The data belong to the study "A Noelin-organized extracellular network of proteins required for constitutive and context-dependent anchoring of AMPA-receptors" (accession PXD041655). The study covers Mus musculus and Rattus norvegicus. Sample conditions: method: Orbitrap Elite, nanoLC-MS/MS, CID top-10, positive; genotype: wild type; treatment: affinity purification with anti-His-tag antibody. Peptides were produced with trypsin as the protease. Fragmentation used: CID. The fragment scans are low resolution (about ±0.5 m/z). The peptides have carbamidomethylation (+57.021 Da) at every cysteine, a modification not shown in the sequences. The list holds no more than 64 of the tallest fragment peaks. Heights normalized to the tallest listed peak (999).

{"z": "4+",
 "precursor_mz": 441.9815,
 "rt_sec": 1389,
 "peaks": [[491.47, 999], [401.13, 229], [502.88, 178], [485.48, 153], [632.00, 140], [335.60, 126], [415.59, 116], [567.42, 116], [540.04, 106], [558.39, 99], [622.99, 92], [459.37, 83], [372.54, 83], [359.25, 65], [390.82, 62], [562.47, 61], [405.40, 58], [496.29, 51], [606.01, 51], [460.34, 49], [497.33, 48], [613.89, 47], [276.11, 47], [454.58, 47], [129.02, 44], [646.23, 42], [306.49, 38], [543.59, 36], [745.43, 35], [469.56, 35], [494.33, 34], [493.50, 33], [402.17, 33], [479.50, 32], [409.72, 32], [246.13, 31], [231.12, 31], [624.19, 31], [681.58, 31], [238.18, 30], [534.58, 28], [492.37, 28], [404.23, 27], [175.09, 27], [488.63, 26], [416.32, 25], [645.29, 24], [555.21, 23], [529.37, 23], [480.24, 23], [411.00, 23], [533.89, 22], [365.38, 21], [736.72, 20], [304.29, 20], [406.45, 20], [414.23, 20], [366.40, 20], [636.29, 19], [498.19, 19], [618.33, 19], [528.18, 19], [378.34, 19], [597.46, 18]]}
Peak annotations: 175.09 (y1 +R), 246.13 (y2 +A), 359.25 (y3 +L), 496.29 (y4 +H), 459.37 (y7^2+ +HK[Formyl]Q), 502.88 (y8^2+ +S), 335.60 (y8^3+), 567.42 (y9^2+ +E), 632.00 (y10^2+ +E), 745.43 (y12^2+ +QV), 540.04 (y13^3+ +K), 276.11 (b2 +FK), 404.23 (b3 +Q), 558.39 (y9-18^2+), 622.99 (y10-18^2+), 491.47 (y12-18^3+), 415.59 (b7-18^2+ or y10-18^3+)
ID: FKQVEESHK[Formyl]QHLAR
ID confidence: 85%
Lower-ranked matches: FKQVEES[Formyl]HKQHLAR 5%
Elemental formula: C77H121N25O23 | Monoisotopic mass: 1763.9067 Da | Explained intensity: 56% | Bond coverage: 11 of 13 | Precursor neutral mass: 1763.897 Da | Order not shown by the fragments: H8-Q10